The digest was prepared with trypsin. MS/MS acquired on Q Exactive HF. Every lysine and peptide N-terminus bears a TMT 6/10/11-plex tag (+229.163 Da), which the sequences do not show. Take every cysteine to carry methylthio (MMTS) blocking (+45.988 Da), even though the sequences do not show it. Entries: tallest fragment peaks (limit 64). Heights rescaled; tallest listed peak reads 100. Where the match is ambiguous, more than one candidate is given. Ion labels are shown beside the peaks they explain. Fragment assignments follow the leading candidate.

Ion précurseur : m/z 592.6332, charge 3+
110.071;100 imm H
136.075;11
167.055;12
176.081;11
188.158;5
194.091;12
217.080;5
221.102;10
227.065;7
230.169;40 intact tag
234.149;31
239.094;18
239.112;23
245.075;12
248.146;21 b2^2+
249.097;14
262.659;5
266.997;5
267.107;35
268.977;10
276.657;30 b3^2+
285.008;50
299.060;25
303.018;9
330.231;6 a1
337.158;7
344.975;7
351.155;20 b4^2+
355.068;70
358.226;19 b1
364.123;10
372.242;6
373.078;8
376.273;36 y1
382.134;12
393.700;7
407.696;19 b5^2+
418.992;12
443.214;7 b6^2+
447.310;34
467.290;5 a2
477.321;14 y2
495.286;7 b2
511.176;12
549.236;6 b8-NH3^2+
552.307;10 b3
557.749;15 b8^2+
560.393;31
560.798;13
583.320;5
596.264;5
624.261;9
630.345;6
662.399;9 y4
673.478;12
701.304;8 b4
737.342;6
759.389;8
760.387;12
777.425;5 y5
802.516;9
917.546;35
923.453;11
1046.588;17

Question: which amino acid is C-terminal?
The residue is lysine (K).

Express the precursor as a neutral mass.
1774.878 Da, obtained as 3 × (m/z − 1.00728).

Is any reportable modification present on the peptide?
No, there is none to report.

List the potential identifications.
QHGCLANDANTK
Estimated probability: 99%
Next best: -